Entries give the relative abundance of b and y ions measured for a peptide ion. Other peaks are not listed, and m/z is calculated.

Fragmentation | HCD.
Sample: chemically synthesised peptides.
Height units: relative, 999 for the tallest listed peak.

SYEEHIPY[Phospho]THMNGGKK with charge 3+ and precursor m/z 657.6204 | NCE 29
147.113, 370 [y1+]
251.103, 360 [b2+]
380.145, 190 [b3+]
386.200, 110 [y7++]
503.294, 120 [y5+]
606.765, 999 [y10++]
634.334, 240 [y6+]
646.247, 559 [b5+]
663.307, 420 [y11++]
731.837, 220 [y12++]
759.331, 539 [b6+]
771.393, 100 [y7+]
848.827, 120 [b14++]
860.879, 160 [y14++]
872.441, 130 [y8+]
912.874, 180 [b15++]
1200.461, 110 [b9+]
1212.523, 460 [y10+]

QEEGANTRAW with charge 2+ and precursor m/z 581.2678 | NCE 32
205.097, 160 [y1+]
258.108, 200 [b2+]
276.134, 70 [y2+]
387.151, 60 [b3+]
432.235, 130 [y3+]
443.704, 10 [b8++]
452.717, 10 [y8++]
479.223, 170 [b9++]
533.283, 300 [y4+]
647.326, 759 [y5+]
718.363, 330 [y6+]
775.385, 999 [y7+]
886.401, 150 [b8+]
904.427, 969 [y8+]
1033.470, 150 [y9+]

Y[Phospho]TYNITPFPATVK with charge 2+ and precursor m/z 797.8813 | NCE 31
147.113, 60 [y1+]
246.181, 40 [y2+]
345.085, 250 [b2+]
347.229, 70 [y3+]
380.224, 10 [y7++]
418.266, 10 [y4+]
508.148, 60 [b3+]
515.319, 579 [y5+]
622.191, 170 [b4+]
662.387, 80 [y6+]
735.275, 210 [b5+]
759.440, 909 [y7+]
836.323, 40 [b6+]
860.488, 999 [y8+]
973.572, 230 [y9+]
1087.615, 290 [y10+]
1250.678, 70 [y11+]

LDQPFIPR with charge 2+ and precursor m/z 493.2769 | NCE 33
175.119, 50 [y1+]
229.118, 120 [b2+]
272.172, 290 [y2+]
315.192, 80 [y5++]
357.177, 50 [b3+]
385.256, 70 [y3+]
532.324, 140 [y4+]
629.377, 999 [y5+]
757.436, 110 [y6+]
872.462, 100 [y7+]

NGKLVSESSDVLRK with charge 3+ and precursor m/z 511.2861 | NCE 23
147.113, 20 [y1+]
258.187, 30 [y4++]
300.167, 160 [b3+]
359.216, 30 [y6++]
402.732, 70 [y7++]
413.251, 80 [b4+]
416.298, 30 [y3+]
467.254, 30 [y8++]
510.770, 569 [y9++]
512.319, 60 [b5+]
515.366, 40 [y4+]
560.304, 370 [y10++]
599.351, 20 [b6+]
616.846, 999 [y11++]
630.393, 40 [y5+]
693.373, 30 [b13++]
709.404, 170 [y13++]
717.425, 40 [y6+]
728.394, 30 [b7+]
804.457, 40 [y7+]
815.426, 10 [b8+]
1017.485, 30 [b10+]
1020.532, 30 [y9+]